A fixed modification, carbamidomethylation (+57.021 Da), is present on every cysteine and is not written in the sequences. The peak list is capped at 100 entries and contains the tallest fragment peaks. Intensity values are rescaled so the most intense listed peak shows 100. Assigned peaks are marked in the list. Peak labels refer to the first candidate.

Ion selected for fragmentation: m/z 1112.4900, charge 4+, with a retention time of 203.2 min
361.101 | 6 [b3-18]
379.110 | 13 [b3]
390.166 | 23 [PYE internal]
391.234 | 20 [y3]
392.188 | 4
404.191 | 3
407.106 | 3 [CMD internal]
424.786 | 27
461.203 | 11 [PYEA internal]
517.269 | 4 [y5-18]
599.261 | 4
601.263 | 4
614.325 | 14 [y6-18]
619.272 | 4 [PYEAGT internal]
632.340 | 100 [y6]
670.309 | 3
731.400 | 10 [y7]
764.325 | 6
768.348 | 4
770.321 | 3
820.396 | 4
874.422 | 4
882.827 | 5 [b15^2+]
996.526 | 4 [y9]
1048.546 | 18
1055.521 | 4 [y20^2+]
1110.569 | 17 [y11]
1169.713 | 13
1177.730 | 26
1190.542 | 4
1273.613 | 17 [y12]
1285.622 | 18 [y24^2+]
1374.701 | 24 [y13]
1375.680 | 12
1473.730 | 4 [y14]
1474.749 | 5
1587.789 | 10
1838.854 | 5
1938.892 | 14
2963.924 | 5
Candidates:
  MSCMDNKDGSCSVEYIPYEAGTYSLN[Deamidated]VTYGGHQVPGSPFK [70%]
  MSCMDNKDGSCSVEYIPYEAGTYSLNVTYGGHQVPGSPFK as its M+1 isotope [20%]
Protein's organism: Homo sapiens

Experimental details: Species sampled: Homo sapiens. Conditions of this sample: material: eutopic endometrial stromal cells; method: SILAC spike-in standard, Q Exactive LC-MS/MS. The protein sample was treated with trypsin for digestion. Fragmentation method: HCD.